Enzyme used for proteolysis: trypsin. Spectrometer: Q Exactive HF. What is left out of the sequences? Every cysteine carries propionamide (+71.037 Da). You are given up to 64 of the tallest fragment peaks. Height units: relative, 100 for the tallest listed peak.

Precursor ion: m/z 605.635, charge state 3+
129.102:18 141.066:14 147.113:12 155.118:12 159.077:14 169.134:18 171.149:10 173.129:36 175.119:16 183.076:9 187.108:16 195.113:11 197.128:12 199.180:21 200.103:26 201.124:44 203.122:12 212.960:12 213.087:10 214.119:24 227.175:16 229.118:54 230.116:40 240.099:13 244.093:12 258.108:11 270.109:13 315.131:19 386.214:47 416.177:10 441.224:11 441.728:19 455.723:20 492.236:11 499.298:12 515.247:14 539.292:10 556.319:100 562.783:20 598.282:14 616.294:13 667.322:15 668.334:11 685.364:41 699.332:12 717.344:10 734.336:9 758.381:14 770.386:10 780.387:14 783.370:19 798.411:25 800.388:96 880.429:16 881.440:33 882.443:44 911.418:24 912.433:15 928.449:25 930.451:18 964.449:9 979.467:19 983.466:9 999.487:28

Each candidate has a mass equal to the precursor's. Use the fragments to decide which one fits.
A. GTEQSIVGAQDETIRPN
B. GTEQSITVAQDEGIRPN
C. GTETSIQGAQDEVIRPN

Option B: GTEQSITVAQDEGIRPN. Number of matched b and y ions: 6 for A, 12 for B and 5 for C.

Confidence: 0.99
Fragment matches: y5 (556.319), y7 (800.388), y3 (386.214), internal-SI (201.124), y6 (685.364), y2 (230.116), internal-SI-CO (173.129), y9 (999.487), internal-AQ (200.103), y8 (928.449), y8-NH3 (911.418), y8-H2O^2 (455.723), y7-NH3 (783.370), internal-AQD (315.131), b6-H2O (598.282), b2-H2O (141.066), b2 (159.077), b3-H2O (270.109), internal-EQ-H2O (240.099), b6 (616.294), internal-QD (244.093), y4 (499.298), b7-H2O (699.332), internal-EQ (258.108), y6-NH3 (668.334), y2-NH3 (213.087), b4 (416.177), y5-NH3 (539.292), b7 (717.344)